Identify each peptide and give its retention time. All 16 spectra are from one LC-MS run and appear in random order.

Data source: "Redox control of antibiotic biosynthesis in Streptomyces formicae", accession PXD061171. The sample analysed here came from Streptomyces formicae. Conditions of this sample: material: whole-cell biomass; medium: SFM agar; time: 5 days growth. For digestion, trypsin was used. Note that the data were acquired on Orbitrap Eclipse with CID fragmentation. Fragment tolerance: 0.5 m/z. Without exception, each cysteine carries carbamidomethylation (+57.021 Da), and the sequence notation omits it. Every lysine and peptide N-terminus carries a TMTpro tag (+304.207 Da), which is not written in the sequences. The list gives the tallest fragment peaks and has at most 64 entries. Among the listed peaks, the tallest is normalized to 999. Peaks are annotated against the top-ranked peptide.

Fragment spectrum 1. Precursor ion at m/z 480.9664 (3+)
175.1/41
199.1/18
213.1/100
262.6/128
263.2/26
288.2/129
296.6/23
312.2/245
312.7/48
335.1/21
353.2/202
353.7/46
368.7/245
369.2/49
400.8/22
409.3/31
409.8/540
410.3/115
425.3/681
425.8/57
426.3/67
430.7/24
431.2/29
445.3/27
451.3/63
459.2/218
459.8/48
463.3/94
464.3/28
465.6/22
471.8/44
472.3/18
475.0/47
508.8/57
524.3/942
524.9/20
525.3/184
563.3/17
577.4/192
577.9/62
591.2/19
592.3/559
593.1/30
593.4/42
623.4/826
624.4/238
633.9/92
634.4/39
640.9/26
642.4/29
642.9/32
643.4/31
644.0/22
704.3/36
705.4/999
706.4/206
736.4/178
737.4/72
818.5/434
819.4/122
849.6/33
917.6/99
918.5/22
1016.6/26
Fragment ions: 175.1 y1+; 213.1 y3++; 262.6 y4++; 288.2 y2+; 312.2 y5++; 353.2 b4++; 368.7 y6++; 400.8 b5-H2O++; 409.8 b5++; 425.3 y3+; 445.3 b2-H2O+; 459.2 b6++; 463.3 b2+; 464.3 b2+ iso1; 508.8 b7++; 524.3 y4+; 577.4 b8++; 592.3 b3+; 623.4 y5+; 624.4 y5+ iso1; 633.9 b9++; 705.4 b4+; 706.4 b4+ iso1; 736.4 y6+; 737.4 y6+ iso1; 818.5 b5+; 819.4 b5+ iso1; 849.6 y7+; 917.6 b6+; 918.5 b6+ iso1; 1016.6 b7+
Proposed sequence: SAELLVVHIR, 99%
RT: 71.8 min

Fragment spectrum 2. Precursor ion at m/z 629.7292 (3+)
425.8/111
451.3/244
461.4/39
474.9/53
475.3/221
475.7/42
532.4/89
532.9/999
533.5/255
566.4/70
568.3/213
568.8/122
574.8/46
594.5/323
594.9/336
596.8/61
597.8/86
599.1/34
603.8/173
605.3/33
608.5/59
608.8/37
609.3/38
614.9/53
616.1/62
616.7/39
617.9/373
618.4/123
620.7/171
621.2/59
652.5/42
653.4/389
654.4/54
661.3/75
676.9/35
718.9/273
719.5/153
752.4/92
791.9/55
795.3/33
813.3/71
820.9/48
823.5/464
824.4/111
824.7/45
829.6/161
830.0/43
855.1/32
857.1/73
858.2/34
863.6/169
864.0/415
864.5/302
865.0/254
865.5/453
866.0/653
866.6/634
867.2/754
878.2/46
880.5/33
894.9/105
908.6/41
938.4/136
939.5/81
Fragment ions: 425.8 b2++; 451.3 y1+; 475.3 b3++; 532.9 b4++; 566.4 y2+; 568.3 b5++; 617.9 b6++; 653.4 y3+; 654.4 y3+ iso1; 718.9 b8++; 752.4 y4+; 823.5 y5+; 824.4 y5+ iso1; 938.4 y6+; 939.5 y6+ iso1
Proposed sequence: KLVDAVSDK, 99%
RT: 64.6 min

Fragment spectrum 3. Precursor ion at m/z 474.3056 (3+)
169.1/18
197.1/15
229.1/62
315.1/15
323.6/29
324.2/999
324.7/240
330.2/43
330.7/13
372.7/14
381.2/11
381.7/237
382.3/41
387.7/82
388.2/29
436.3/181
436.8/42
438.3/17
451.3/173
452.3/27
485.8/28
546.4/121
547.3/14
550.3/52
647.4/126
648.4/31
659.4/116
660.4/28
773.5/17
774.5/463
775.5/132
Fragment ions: 324.2 y3++; 330.2 b4++; 381.7 y4++; 387.7 b5++; 436.3 b6++; 451.3 y1+; 452.3 y1+ iso1; 546.4 b3+; 547.3 b3+ iso1; 550.3 y2+; 647.4 y3+; 648.4 y3+ iso1; 659.4 b4+; 660.4 b4+ iso1; 774.5 b5+; 775.5 b5+ iso1
Proposed sequence: AGLLDPVK, 99%
RT: 73.7 min

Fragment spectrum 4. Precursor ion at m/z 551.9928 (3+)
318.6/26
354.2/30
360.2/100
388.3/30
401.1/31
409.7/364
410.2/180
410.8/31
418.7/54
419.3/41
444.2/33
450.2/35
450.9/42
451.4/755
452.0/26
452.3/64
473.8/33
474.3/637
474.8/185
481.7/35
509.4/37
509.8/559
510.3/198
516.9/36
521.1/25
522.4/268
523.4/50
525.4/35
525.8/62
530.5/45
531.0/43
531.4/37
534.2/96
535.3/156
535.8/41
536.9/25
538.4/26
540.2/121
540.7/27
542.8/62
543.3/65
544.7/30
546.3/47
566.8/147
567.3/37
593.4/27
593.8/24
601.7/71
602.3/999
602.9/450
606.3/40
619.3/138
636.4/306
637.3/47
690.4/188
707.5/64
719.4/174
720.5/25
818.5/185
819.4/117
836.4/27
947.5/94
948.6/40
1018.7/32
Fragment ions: 360.2 b4++; 409.7 b5++; 418.7 y5++; 451.4 y1+; 474.3 b6++; 509.8 b7++; 522.4 y2+; 523.4 y2+ iso1; 566.8 b8++; 602.3 b9++; 606.3 b3+; 619.3 y3-NH3+; 636.4 y3+; 637.3 y3+ iso1; 690.4 y4-NH3+; 707.5 y4+; 719.4 b4+; 720.5 b4+ iso1; 818.5 b5+; 819.4 b5+ iso1; 836.4 y5+; 947.5 b6+; 948.6 b6+ iso1; 1018.7 b7+
Proposed sequence: TAEIVEANAK, 99%
RT: 58.4 min

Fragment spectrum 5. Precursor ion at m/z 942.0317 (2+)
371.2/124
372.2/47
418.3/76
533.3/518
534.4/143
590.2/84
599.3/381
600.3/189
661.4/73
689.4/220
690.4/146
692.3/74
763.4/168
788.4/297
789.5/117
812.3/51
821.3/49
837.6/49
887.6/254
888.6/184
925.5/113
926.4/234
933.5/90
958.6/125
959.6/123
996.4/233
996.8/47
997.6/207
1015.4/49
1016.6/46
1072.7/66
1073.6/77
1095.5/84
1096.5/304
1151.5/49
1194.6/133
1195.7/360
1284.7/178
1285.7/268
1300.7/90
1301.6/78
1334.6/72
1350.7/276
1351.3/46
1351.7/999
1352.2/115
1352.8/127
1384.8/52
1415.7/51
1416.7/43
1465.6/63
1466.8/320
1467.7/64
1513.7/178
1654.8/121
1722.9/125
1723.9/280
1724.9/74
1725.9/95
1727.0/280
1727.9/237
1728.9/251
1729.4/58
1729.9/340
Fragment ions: 371.2 y3+; 418.3 b1+; 533.3 b2+; 534.4 b2+ iso1; 599.3 y5+; 600.3 y5+ iso1; 661.4 a4+; 689.4 b4+; 788.4 b5+; 789.5 b5+ iso1; 887.6 b6+; 888.6 b6+ iso1; 925.5 y9+; 958.6 b7+; 996.4 y10+; 1072.7 b9+; 1095.5 y11+; 1194.6 y12+; 1284.7 b11+; 1350.7 y14+; 1465.6 y15+
Proposed sequence: LDGVVVAGGPDVEPVR, 99%
RT: 74.0 min

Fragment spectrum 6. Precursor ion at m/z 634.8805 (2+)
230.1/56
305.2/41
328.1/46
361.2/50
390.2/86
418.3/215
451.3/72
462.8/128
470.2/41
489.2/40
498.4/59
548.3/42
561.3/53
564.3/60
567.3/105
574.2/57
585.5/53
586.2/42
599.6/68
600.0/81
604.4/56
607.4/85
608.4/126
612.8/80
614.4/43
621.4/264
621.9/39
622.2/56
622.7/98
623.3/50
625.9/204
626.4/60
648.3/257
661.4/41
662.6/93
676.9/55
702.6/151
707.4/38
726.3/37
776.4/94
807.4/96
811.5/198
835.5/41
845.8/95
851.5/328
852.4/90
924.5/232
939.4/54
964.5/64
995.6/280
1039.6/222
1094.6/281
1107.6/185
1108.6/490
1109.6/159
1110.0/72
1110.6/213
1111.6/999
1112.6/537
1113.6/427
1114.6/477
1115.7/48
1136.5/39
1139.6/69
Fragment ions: 328.1 y3-NH3+; 390.2 a1+; 418.3 b1+; 604.4 y5-NH3+; 621.4 y5+; 625.9 precursor-H2O++; 648.3 b3+; 811.5 b4+; 851.5 y7+; 852.4 y7+ iso1; 924.5 b5+; 995.6 b6+; 1094.6 b7+
Proposed sequence: ITEYLAVR, 99%
RT: 77.0 min

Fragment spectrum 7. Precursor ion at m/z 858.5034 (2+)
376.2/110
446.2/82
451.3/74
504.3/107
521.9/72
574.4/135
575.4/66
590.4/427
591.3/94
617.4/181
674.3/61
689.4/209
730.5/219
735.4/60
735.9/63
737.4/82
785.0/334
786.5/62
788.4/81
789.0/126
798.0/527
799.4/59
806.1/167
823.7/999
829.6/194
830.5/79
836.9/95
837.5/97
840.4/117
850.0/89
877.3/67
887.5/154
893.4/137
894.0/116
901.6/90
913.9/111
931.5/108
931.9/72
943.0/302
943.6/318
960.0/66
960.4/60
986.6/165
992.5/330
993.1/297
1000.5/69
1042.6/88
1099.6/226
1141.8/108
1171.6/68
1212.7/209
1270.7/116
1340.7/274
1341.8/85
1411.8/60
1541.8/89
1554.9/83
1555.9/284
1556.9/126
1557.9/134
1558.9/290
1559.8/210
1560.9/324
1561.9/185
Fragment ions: 376.2 b1+; 446.2 y4+; 504.3 b2+; 617.4 b3+; 674.3 y6+; 730.5 b4+; 829.6 b5+; 830.5 b5+ iso1; 887.5 y8+; 943.6 b6+; 986.6 y9+; 1042.6 b7+; 1099.6 y10+; 1141.8 b8+; 1212.7 y11+; 1270.7 b9+; 1340.7 y12+; 1541.8 b12+
Proposed sequence: AQLLVNVVEAAER, 99%
RT: 97.0 min

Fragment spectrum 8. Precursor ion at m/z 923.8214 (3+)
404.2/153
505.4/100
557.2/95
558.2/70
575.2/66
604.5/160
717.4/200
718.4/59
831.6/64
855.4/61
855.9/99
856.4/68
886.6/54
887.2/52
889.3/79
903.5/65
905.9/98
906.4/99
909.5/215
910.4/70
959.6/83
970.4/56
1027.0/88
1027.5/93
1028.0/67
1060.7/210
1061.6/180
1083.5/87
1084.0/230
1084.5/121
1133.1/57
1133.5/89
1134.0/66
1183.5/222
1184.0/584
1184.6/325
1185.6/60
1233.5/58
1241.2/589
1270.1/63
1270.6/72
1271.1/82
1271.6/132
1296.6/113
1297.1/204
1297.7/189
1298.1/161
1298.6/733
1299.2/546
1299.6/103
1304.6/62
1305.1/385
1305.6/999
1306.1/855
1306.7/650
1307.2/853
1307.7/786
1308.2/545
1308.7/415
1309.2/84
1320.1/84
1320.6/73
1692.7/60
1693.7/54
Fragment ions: 404.2 b1+; 505.4 b2+; 557.2 y4-H2O+; 575.2 y4+; 604.5 b3+; 717.4 b4+; 718.4 b4+ iso1; 831.6 b5+; 855.9 y15++; 903.5 y8+; 906.4 y16++; 959.6 b6+; 970.4 y17++; 1027.5 y18++; 1060.7 b7+; 1061.6 b7+ iso1; 1084.0 y19++; 1133.5 y20++; 1184.0 y21++; 1298.6 b21++; 1307.7 y11+; 1692.7 y15-NH3+; 1693.7 y15-NH3+ iso1
Proposed sequence: VTVLNQTPSAFYQLAAADREDR, 99%
RT: 84.2 min

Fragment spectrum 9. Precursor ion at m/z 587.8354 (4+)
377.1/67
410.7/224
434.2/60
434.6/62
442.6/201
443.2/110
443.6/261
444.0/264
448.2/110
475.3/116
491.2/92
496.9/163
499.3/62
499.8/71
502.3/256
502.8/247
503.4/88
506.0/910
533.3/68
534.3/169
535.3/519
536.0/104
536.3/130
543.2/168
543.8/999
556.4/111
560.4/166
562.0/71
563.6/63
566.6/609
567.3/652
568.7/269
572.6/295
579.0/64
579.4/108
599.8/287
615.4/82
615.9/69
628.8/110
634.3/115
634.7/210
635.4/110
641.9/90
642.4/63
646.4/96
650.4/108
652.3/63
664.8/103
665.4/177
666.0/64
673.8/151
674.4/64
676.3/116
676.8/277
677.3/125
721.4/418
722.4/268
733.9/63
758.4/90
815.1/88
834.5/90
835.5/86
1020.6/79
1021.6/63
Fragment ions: 377.1 y3+; 448.2 y4+; 506.0 b7+++; 535.3 y5+; 543.8 b8+++; 560.4 y10++; 615.4 b5++; 634.3 y6+; 721.4 y7+; 834.5 y8+; 1020.6 y9+; 1021.6 y9+ iso1
Proposed sequence: KEHPEVWLSVSATTR, 99%
RT: 65.1 min

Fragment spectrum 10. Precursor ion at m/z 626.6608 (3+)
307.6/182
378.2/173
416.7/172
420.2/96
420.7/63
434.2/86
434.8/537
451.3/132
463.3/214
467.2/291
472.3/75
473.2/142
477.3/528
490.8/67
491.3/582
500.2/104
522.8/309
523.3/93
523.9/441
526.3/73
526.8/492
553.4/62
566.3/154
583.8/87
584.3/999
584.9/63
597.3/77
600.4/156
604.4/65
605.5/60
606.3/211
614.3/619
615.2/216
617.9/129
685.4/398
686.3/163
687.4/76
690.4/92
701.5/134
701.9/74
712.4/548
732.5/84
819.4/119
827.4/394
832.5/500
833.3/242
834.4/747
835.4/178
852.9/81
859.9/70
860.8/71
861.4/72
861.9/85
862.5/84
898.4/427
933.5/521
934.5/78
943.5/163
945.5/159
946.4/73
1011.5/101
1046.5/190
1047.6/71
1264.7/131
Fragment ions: 307.6 y6++; 416.7 y8++; 420.2 y4+; 463.3 a2+ or y13+++; 467.2 b6++; 473.2 y9++ or b2-H2O+; 477.3 y5+; 491.3 b2+; 522.8 y10++; 523.9 b7++; 606.3 b3+; 614.3 y6+; 615.2 y6+ iso1; 685.4 y7+; 686.3 y7+ iso1; 701.9 b10++; 832.5 y8+; 833.3 y8+ iso1; 834.4 b5+; 835.4 b5+ iso1; 852.9 b14++; 933.5 b6+; 934.5 b6+ iso1; 945.5 y9+; 946.4 y9+ iso1; 1046.5 b7+; 1047.6 b7+ iso1; 1264.7 b9+
Proposed sequence: ADDIDVIFAHGTGSR, 99%
RT: 74.2 min

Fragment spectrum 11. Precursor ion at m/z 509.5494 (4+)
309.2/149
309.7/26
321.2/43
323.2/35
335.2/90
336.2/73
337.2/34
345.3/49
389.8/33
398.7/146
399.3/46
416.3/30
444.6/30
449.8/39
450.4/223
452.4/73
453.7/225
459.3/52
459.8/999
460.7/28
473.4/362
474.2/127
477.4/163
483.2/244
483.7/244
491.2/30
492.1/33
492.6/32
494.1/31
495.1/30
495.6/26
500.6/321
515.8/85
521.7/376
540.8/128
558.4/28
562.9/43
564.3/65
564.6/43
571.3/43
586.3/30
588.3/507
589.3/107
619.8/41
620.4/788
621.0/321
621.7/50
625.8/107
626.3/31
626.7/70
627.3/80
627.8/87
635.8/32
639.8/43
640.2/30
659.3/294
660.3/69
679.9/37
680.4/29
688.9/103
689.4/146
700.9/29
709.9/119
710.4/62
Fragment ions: 309.2 b3++; 345.3 y3+; 398.7 y8++; 416.3 y4+; 459.8 b10+++; 473.4 y5+; 474.2 y5+ iso1; 521.7 b12+++; 540.8 b13+++; 588.3 y6+; 589.3 y6+ iso1; 620.4 b9++; 625.8 y12++; 659.3 y7+; 660.3 y7+ iso1; 689.4 b10++; 709.9 y14++
Proposed sequence: VGRPALLLDHADGALGR, 99%
RT: 67.3 min

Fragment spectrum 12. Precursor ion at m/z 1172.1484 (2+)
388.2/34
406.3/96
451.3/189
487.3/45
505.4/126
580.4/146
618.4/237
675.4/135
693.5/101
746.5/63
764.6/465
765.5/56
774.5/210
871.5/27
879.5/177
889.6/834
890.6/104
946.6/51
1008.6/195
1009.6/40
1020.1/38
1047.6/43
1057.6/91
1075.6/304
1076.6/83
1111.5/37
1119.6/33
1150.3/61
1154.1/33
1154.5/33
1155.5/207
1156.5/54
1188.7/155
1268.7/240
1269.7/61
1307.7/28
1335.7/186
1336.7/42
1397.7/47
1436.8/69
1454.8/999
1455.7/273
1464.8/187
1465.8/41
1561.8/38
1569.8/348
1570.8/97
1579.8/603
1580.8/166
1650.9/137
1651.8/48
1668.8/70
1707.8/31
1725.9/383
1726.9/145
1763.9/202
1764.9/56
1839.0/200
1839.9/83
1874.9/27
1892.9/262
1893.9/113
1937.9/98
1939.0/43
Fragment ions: 406.3 b1+; 451.3 y1+; 487.3 b2-H2O+; 505.4 b2+; 580.4 y2+; 618.4 b3+; 675.4 b4+; 693.5 y3+; 764.6 y4+; 765.5 y4+ iso1; 774.5 b5+; 871.5 b6-H2O+; 879.5 y5+; 889.6 b6+; 890.6 b6+ iso1; 946.6 b7+; 1008.6 y6+; 1009.6 y6+ iso1; 1047.6 a8+; 1057.6 b8-H2O+; 1075.6 b8+; 1076.6 b8+ iso1; 1155.5 y7+; 1156.5 y7+ iso1; 1188.7 b9+; 1268.7 y8+; 1269.7 y8+ iso1; 1307.7 a10+; 1335.7 b10+; 1336.7 b10+ iso1; 1397.7 y9+; 1454.8 y10+; 1455.7 y10+ iso1; 1464.8 b11+; 1465.8 b11+ iso1; 1561.8 b12-H2O+; 1569.8 y11+; 1570.8 y11+ iso1; 1579.8 b12+; 1580.8 b12+ iso1; 1650.9 b13+; 1668.8 y12+; 1707.8 y13-H2O+; 1725.9 y13+; 1726.9 y13+ iso1; 1763.9 b14+; 1764.9 b14+ iso1; 1839.0 y14+; 1839.9 y14+ iso1; 1874.9 b15-H2O+; 1892.9 b15+; 1893.9 b15+ iso1; 1937.9 y15+; 1939.0 y15+ iso1
Proposed sequence: TVLGVDGELFEDALEK, 99%
RT: 99.2 min

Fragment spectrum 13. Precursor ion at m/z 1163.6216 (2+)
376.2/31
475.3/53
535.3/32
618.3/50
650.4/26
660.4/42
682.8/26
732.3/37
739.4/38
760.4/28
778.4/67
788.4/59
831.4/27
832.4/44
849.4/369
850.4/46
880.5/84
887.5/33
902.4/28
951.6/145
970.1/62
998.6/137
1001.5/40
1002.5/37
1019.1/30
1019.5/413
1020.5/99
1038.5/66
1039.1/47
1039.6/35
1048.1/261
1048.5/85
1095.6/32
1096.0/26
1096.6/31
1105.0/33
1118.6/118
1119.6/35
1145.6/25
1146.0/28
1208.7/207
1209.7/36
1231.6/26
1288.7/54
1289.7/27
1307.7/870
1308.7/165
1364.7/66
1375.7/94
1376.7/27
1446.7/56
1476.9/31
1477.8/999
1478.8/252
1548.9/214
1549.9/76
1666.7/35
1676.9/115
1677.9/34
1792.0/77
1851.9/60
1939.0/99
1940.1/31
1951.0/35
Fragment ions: 376.2 b1+; 475.3 b2+; 535.3 y5+; 650.4 y6+; 660.4 b4+; 760.4 y7-H2O+; 778.4 y7+; 831.4 y8-H2O+; 832.4 y8-NH3+; 849.4 y8+; 850.4 y8+ iso1; 880.5 b6+; 951.6 b7+; 1001.5 y10-H2O+; 1019.5 y10+; 1038.5 b8+; 1095.6 b9+; 1118.6 y11+; 1119.6 y11+ iso1; 1208.7 b10+; 1209.7 b10+ iso1; 1231.6 y12+; 1288.7 y13+; 1307.7 b11+; 1308.7 b11+ iso1; 1364.7 b12+; 1375.7 y14+; 1376.7 y14+ iso1; 1446.7 y15+; 1477.8 b13+; 1478.8 b13+ iso1; 1548.9 b14+; 1549.9 b14+ iso1; 1666.7 y17+; 1676.9 b15+; 1677.9 b15+ iso1; 1792.0 b16+; 1851.9 y19+; 1939.0 b17+; 1940.1 b17+ iso1; 1951.0 y20+
Proposed sequence: AVGQGYASGLVGIAQDFGVNV, 99%
RT: 106.9 min

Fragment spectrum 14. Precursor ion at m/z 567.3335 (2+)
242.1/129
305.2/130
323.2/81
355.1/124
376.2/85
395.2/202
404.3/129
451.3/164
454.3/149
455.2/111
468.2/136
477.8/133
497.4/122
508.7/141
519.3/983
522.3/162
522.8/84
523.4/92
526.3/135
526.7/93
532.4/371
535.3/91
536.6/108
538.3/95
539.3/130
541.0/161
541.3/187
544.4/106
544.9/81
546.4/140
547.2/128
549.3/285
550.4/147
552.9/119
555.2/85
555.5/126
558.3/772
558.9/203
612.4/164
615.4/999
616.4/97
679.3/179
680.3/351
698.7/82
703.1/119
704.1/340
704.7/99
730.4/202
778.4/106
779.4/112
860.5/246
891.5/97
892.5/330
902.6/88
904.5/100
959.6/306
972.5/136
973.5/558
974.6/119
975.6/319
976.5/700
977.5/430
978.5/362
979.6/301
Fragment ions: 376.2 a1+; 404.3 b1+; 519.3 b2+; 558.3 precursor-H2O++; 615.4 y6+; 616.4 y6+ iso1; 730.4 y7+; 860.5 b6+; 959.6 b7+
Proposed sequence: VDVNGAVR, 90%
RT: 47.9 min

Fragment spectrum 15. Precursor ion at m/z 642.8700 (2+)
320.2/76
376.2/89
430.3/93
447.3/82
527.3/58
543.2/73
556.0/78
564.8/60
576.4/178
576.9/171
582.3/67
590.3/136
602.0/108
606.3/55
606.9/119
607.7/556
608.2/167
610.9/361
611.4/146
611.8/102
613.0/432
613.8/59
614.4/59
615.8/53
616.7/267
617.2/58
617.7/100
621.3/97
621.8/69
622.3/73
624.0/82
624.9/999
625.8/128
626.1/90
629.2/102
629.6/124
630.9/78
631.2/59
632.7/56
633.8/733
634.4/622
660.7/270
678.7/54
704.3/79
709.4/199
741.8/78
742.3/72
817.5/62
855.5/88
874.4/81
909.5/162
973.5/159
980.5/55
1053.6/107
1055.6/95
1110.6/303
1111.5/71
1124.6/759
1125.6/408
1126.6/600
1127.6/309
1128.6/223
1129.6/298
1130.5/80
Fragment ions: 376.2 b1+; 447.3 b2+; 576.4 b3+; 633.8 precursor-H2O++; 704.3 b4+; 709.4 y6+; 817.5 b5+; 874.4 b6+; 909.5 y8+; 973.5 b7+; 1110.6 b8+; 1111.5 b8+ iso1
Proposed sequence: AAEQLGVHR, 99%
RT: 42.1 min

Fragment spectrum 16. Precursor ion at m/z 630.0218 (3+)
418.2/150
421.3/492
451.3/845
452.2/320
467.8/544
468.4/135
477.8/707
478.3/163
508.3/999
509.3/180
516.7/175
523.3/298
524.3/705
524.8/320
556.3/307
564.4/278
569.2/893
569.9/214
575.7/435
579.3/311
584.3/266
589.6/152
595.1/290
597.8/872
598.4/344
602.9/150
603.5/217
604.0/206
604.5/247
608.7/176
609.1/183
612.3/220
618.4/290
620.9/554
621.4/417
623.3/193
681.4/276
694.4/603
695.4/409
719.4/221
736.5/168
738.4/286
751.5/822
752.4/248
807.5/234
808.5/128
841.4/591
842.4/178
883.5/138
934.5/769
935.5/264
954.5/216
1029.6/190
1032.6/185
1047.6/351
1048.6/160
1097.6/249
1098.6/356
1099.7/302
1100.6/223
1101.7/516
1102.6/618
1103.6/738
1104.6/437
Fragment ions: 418.2 b6++; 451.3 y1+; 452.2 y1+ iso1; 467.8 b7++; 524.3 b8++; 575.7 y7++; 579.3 y2+; 597.8 b9++; 604.5 y8++; 681.4 b4+; 694.4 y3+; 719.4 b11++ or y10-H2O++; 738.4 b5+; 841.4 y4+; 842.4 y4+ iso1; 934.5 b7+; 935.5 b7+ iso1; 954.5 y5+; 1029.6 b8-H2O+; 1047.6 b8+; 1048.6 b8+ iso1
Proposed sequence: AGTFGPVIM(+15.99)DQK, 99%
RT: 68.5 min